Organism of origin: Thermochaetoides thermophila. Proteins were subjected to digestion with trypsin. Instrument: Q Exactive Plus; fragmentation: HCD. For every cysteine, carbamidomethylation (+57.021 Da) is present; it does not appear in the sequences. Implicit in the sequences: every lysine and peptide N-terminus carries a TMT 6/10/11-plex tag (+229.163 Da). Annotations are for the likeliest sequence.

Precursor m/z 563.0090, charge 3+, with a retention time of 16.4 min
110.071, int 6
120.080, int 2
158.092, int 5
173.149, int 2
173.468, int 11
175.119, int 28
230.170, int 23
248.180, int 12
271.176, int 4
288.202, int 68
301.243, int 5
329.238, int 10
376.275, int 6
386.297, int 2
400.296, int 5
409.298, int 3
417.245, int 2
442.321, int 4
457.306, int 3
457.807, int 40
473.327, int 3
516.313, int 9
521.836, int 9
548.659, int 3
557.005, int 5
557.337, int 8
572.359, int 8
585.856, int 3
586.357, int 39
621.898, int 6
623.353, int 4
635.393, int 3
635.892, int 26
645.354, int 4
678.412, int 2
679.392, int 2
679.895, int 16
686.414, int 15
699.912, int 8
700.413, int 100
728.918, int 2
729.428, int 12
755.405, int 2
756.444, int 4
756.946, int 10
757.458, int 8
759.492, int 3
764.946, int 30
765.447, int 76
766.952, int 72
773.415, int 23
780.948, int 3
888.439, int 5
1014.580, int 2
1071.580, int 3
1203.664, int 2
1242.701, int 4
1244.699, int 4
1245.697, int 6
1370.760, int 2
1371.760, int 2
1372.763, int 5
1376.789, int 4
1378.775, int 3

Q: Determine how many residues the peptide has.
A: Residue count: 10.

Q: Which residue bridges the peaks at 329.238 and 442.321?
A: gap=113.083; residue=leucine or isoleucine (L/I); residue mass=113.084

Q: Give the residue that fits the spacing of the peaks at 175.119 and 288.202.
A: Between the peaks lies a gap of 113.083, matching leucine or isoleucine (L/I), for which the residue mass is 113.084.

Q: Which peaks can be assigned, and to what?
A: {"175.119": "y1 +R", "288.202": "y2 +I", "417.245": "y3 +E", "516.313": "y4 +V", "645.354": "y5 +E", "773.415": "y6 +Q", "888.439": "y7 +D", "1245.697": "y8 +K", "623.353": "y8^2+", "679.895": "y9^2+ +I", "329.238": "b1 +V", "442.321": "b2 +I", "400.296": "b3^2+ +K", "457.807": "b4^2+ +D", "521.836": "b5^2+ +Q", "586.357": "b6^2+ +E", "635.892": "b7^2+ +V", "700.413": "b8^2+ +E", "158.092": "y1-NH3", "271.176": "y2-NH3", "755.405": "y6-H2O", "301.243": "a1", "557.005": "prec-H2O^3+", "557.337": "prec-NH3^3+", "230.170": "tag ion"}

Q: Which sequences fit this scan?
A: VIKDQEVEIR, 99%